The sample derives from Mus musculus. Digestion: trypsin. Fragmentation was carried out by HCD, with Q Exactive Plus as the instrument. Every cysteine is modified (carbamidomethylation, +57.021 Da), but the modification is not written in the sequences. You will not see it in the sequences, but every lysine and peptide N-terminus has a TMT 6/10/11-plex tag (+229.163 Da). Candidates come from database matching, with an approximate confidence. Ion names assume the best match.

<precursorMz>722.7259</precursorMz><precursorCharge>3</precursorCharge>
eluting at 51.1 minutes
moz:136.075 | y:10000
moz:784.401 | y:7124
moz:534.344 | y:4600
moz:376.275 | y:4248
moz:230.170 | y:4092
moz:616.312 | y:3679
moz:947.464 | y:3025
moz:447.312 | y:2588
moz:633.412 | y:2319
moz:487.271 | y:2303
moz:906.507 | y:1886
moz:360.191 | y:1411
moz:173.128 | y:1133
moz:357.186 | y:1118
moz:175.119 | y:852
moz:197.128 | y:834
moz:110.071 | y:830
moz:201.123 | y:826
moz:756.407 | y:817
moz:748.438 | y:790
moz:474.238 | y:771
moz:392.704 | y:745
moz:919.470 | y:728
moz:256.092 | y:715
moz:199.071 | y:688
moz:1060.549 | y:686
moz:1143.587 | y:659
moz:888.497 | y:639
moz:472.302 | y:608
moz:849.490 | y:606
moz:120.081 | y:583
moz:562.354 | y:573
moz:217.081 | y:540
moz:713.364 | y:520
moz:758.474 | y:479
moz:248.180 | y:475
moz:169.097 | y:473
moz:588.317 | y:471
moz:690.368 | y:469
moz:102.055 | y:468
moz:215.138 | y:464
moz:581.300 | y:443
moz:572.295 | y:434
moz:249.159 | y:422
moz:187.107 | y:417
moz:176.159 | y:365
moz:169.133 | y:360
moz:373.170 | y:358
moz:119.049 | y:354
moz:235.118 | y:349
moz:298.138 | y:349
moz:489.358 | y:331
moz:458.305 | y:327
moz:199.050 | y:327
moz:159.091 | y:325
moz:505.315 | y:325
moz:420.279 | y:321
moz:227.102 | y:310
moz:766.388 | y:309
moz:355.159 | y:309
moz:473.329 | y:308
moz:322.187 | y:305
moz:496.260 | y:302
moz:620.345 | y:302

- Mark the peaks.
  376.275 -> y1 +K | 447.312 -> y2 +A | 534.344 -> y3 +S | 633.412 -> y4 +V | 748.438 -> y5 +D | 849.490 -> y6 +T | 906.507 -> y7 +G | 487.271 -> b3 +AAD | 616.312 -> b4 +E | 713.364 -> b5 +P | 784.401 -> b6 +A | 947.464 -> b7 +Y | 1060.549 -> b8 +L | 888.497 -> y7-H2O | 766.388 -> b6-H2O | 1143.587 -> b9-H2O | 588.317 -> a4 | 756.407 -> a6 | 919.470 -> a7 | 169.097 -> internal PA | 173.128 -> internal TV-CO | 187.107 -> internal VS | 197.128 -> internal LT-H2O | 199.071 -> internal TD-H2O | 201.123 -> internal TV | 215.138 -> internal LT | 217.081 -> internal TD | 227.102 -> internal EP | 298.138 -> internal EPA | 373.170 -> internal VGTD | 102.055 -> imm E | 136.075 -> imm Y | 230.170 -> tag ion

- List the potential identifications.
  AADEPAYLTVGTDVSAK (99%)

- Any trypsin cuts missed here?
  None present.